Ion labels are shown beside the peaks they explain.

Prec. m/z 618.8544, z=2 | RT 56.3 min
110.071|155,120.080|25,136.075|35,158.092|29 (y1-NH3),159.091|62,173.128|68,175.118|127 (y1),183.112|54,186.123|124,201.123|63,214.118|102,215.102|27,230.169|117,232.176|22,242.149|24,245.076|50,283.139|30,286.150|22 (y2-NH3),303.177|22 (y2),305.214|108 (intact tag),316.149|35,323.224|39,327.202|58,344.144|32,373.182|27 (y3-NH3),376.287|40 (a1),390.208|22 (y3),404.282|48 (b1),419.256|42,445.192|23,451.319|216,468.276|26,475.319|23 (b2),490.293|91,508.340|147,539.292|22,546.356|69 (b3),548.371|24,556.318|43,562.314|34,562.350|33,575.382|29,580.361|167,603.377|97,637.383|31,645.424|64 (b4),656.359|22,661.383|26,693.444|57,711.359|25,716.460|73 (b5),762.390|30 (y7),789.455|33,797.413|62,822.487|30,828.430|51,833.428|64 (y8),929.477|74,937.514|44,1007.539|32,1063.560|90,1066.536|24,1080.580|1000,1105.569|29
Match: (tmtpro)-VAAVAMSQR
Probability: 0.90
Mods: a TMTpro tag on the N-terminus
Chemical formula: C46[13C]7H94N14[15N]2O15S
Calculated monoisotopic mass: 1235.6981 Da
Error: -3.1 ppm
Intensity explained: 17%
Bond coverage: 8 of 8
Precursor neutral mass: 1235.694 Da
Order not fixed by the main ion series: none
Apparently also in the isolation window: (tmtpro)-NALWHTGNTPGQVR (3+, m/z 619.00): b2 490.293, y5 556.318, b3 603.377, b4 789.455, y8 828.430, y9 929.477, y10 1066.536

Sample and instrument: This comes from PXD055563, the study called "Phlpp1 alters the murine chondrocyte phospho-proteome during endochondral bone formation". The sample is from Mus musculus. Sample details: material: chondrocytes; extract: total protein (unenriched); fraction: 09. Digestion protease: trypsin. MS instrument: Orbitrap Fusion Lumos.